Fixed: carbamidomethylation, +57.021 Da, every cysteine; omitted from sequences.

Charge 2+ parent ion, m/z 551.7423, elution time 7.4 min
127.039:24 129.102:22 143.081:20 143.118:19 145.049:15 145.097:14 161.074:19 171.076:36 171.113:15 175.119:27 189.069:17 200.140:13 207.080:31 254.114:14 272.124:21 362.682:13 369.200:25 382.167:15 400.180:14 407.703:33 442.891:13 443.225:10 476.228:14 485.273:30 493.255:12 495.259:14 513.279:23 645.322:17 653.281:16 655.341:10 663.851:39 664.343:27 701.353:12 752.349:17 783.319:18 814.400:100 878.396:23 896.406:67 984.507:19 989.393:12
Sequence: IGQGHCVSGMG [very high]
Elemental formula: C43H71N15O15S2
Calculated mass: 1101.4695 Da
Mass error: +0.5 ppm
Bonds covered: 6 of 10
Protein's organism: Homo sapiens
Neutral mass: 1101.470 Da
Explained peaks:
- y2, 207.08
- y10, 989.39
- b2, 171.11
- b5, 493.26
- b6, 653.28
- b7, 752.35
- b9, 896.41
- y2-18, 189.07
- b5-17, 476.23
- b9-18, 878.40
- a2, 143.12

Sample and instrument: Species: Homo sapiens. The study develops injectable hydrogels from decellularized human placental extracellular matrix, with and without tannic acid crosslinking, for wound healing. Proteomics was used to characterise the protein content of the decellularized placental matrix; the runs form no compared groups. The sample: material: decellularized placental extracellular matrix. The enzyme used for digestion was trypsin. For these measurements the instrument was Orbitrap Exploris 480.